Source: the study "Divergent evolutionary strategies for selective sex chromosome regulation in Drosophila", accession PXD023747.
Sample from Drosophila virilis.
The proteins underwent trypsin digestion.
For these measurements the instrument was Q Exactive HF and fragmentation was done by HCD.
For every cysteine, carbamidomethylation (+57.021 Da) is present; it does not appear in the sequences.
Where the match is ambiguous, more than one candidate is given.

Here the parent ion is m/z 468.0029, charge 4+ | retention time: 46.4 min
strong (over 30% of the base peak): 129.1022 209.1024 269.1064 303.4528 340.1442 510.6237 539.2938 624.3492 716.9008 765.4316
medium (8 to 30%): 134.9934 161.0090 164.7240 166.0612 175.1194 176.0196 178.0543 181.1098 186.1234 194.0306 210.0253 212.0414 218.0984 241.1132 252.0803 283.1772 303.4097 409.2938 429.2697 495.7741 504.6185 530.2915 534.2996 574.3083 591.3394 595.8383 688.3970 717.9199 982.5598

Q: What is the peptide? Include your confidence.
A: MHAPGKGISQSALPYRR
Confidence: 99%
Not ruled out: none found

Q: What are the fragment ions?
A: 175.12 -> y1, 181.11 -> internal HA-CO, 186.12 -> internal GK, 209.10 -> internal HA, 241.11 -> a2, 269.11 -> b2, 283.18 -> internal PGK, 340.14 -> b3, 495.77 -> y8 2+, 510.62 -> y14 3+, 530.29 -> y9-H2O 2+, 534.30 -> y15 3+, 539.29 -> y9 2+, 574.31 -> y4-NH3, 591.34 -> y4, 595.84 -> y10 2+, 624.35 -> y11 2+, 688.40 -> y12 2+, 716.90 -> y13 2+, 765.43 -> y14 2+